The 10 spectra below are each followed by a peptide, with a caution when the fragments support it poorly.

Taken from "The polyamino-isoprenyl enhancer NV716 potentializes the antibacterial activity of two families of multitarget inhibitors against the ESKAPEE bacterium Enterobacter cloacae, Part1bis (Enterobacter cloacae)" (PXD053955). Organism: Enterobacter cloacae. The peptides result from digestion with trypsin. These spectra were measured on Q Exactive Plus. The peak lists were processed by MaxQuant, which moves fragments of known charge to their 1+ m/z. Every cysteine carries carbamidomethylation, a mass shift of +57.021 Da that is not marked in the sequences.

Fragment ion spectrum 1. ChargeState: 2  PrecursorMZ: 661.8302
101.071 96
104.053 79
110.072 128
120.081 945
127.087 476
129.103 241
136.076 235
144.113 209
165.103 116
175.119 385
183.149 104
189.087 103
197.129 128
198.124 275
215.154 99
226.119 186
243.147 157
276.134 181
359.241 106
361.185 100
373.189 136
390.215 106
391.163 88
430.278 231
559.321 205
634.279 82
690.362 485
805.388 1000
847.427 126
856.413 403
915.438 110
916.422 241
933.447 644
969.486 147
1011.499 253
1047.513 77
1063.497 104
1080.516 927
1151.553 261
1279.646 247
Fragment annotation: 101.071 [immonium Q], 104.053 [immonium M], 120.081 [immonium F], 144.113 [a1+], 175.119 [y1+], 215.154 [a2+], 226.119 [b2-NH3+], 243.147 [b2+], 276.134 [internal-FQ], 359.241 [y3+], 373.189 [b3-NH3+], 390.215 [b3+], 391.163 [internal-FQD], 430.278 [y4+], 559.321 [y5+], 690.362 [y6+], 805.388 [y7+], 915.438 [y8-H2O+], 916.422 [y8-NH3+], 933.447 [y8+], 1063.497 [y9-NH3+], 1080.516 [y9+], 1151.553 [y10+]
Putative peptide: K(+43.01)AFQDMEAALR
Est. probability: 0.80
Not ruled out: (+43.01)-KAFQDMEAALR (0.05)
Localization is not certain.

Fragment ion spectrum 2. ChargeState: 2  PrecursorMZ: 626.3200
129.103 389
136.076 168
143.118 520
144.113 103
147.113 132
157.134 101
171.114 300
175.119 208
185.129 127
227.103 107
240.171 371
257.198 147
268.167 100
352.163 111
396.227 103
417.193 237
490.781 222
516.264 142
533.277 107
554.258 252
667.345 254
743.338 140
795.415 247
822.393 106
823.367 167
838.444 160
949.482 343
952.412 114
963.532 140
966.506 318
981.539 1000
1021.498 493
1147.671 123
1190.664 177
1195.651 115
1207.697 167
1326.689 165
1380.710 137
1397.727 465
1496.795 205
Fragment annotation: -
Putative peptide: no confident match

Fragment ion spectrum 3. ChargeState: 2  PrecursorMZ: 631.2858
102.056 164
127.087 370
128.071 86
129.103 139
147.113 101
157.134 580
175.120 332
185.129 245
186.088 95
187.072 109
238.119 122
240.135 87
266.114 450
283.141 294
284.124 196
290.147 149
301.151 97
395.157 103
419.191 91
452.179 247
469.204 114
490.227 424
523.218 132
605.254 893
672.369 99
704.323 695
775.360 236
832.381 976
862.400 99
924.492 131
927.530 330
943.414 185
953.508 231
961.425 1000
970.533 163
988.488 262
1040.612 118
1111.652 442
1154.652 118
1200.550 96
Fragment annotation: 102.056 [a1+], 175.120 [y1+], 187.072 [internal-EG], 283.141 [b2-H2O+], 284.124 [b2-NH3+], 290.147 [y2+], 301.151 [b2+], 419.191 [y3+], 469.204 [b4-H2O+], 490.227 [y4+], 605.254 [y5+], 704.323 [y6+], 775.360 [y7+], 832.381 [y8+], 943.414 [y9-H2O+], 961.425 [y9+]
Putative peptide: EK(+43.01)EGAVDAEDR
Est. probability: 0.90

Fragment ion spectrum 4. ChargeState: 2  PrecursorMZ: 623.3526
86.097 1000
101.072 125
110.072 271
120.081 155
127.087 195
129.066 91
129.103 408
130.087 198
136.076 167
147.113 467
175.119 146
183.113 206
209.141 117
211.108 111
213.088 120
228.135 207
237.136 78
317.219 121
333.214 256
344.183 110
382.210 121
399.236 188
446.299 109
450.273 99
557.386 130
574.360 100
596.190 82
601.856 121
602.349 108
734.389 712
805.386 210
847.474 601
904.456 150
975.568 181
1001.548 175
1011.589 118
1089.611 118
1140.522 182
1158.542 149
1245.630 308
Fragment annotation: 86.097 [immonium L/I], 101.072 [immonium Q], 129.103 [y1-H2O+], 130.087 [y1-NH3+], 147.113 [y1+], 211.108 [b2-NH3+], 228.135 [b2+], 333.214 [y3+], 382.210 [b3-NH3+], 399.236 [b3+], 446.299 [y4+], 574.360 [y5+], 734.389 [y6+], 847.474 [y7+], 1001.548 [y8-NH3+]
Putative peptide: LNK(+43.01)LCQISVK
Est. probability: 0.85
Not ruled out: (+43.01)-LNKLCQISVK (0.05)
Localization is not certain.

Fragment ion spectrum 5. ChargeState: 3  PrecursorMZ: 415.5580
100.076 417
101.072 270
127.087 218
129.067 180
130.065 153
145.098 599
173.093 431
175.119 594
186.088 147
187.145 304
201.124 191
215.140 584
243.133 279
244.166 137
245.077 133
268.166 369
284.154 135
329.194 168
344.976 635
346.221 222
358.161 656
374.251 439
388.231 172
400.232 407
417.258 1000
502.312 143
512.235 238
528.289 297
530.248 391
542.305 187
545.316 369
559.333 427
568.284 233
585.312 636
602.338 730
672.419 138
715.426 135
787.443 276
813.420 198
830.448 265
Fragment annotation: 101.072 [immonium Q], 145.098 [a2+], 173.093 [b2+], 175.119 [y1+], 186.088 [internal-GQ], 187.145 [internal-TL-CO], 215.140 [internal-TL], 243.133 [internal-LE], 245.077 [internal-ED], 268.166 [b3-H2O+], 329.194 [y2-NH3+], 346.221 [y2+], 358.161 [internal-LED], 400.232 [y3-NH3+], 417.258 [y3+], 512.235 [b5-H2O+], 528.289 [y4-NH3+], 530.248 [b5+], 545.316 [y4+], 585.312 [y5-NH3+], 602.338 [y5+], 715.426 [y6+], 813.420 [y7-NH3+], 830.448 [y7+]
Putative peptide: ATLEDLGQAK(+43.01)R
Est. probability: 0.90

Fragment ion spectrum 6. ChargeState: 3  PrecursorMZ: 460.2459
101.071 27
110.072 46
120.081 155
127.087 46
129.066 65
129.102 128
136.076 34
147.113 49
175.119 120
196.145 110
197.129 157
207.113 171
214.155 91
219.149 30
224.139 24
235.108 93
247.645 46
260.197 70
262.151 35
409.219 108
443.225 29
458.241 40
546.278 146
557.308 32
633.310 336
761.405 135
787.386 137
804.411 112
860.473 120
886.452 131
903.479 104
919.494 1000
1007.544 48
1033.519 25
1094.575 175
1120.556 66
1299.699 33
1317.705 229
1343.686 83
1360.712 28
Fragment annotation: -
Putative peptide: unknown

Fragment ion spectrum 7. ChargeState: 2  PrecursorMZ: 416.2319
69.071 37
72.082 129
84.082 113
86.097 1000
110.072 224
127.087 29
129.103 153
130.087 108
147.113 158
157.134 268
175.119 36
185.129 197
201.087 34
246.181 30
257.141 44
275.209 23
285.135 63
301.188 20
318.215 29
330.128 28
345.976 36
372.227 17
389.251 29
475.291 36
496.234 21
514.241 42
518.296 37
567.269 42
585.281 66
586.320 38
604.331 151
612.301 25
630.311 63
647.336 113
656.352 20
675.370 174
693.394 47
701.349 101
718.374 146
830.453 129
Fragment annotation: 84.082 [immonium K-NH3], 86.097 [immonium L/I], 129.103 [y1-H2O+], 130.087 [y1-NH3+], 147.113 [y1+], 157.134 [a2+], 185.129 [b2+], 201.087 [internal-AE], 301.188 [y2-NH3+], 318.215 [y2+], 330.128 [internal-AEE], 372.227 [y3-NH3+], 389.251 [y3+], 518.296 [y4+], 630.311 [y5-NH3+], 647.336 [y5+], 701.349 [y6-NH3+], 718.374 [y6+]
Putative peptide: IAEEAK(+43.01)K
Est. probability: 0.90

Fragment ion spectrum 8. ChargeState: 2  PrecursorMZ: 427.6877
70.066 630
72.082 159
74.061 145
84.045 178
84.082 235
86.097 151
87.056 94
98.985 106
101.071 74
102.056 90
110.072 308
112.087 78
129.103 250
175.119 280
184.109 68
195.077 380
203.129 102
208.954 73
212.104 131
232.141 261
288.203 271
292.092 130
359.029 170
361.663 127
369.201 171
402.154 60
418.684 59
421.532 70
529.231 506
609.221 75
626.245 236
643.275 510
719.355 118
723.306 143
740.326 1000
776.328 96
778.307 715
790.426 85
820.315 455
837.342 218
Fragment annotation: 70.066 [immonium P], 87.056 [a1+], 110.072 [immonium H], 112.087 [immonium R-NH3], 175.119 [y1+], 184.109 [a2+], 195.077 [b2-NH3+], 212.104 [b2+], 232.141 [y2+], 369.201 [y3+], 418.684 [parent-H2O++], 529.231 [y4+], 626.245 [y5-NH3+], 643.275 [y5+], 723.306 [y6-NH3+], 740.326 [y6+]
Putative peptide: NPNCHGR
Est. probability: 0.99

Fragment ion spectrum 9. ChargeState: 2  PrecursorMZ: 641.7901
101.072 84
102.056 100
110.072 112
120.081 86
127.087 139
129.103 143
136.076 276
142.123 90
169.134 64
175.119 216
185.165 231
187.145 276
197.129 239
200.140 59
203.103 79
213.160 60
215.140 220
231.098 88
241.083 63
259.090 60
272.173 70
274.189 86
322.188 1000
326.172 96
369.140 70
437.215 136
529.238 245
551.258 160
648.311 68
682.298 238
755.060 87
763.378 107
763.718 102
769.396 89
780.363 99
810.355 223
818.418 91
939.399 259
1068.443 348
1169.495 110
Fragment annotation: 101.072 [immonium Q], 102.056 [immonium E], 120.081 [immonium F], 175.119 [y1+], 187.145 [a2+], 197.129 [b2-H2O+], 203.103 [internal-TE-CO], 215.140 [b2+], 231.098 [internal-TE], 322.188 [y2+], 326.172 [b3-H2O+], 437.215 [y3+], 551.258 [y4+], 682.298 [y5+], 810.355 [y6+], 939.399 [y7+], 1068.443 [y8+], 1169.495 [y9+]
Putative peptide: LTEEQMNN(+0.98)FR
Est. probability: 0.99

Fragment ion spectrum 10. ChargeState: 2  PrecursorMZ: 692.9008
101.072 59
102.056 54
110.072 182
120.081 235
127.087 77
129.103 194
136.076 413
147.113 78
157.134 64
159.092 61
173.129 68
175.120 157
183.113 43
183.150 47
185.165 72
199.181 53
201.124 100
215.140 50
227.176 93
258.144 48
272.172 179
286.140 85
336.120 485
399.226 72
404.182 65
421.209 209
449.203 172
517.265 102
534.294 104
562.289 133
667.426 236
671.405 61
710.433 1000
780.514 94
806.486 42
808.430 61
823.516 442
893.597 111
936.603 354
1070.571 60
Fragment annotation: 136.076 [immonium Y], 175.120 [y1+], 199.181 [internal-IL-CO], 227.176 [internal-IL], 272.172 [y2+], 286.140 [internal-GDI], 336.120 [b3+], 399.226 [internal-GDIL], 421.209 [a4+], 449.203 [b4+], 534.294 [a5+], 562.289 [b5+], 710.433 [y6+], 806.486 [y7-NH3+], 823.516 [y7+], 936.603 [y8+]
Putative peptide: YGDILLPK(+43.01)GLPR
Est. probability: 0.85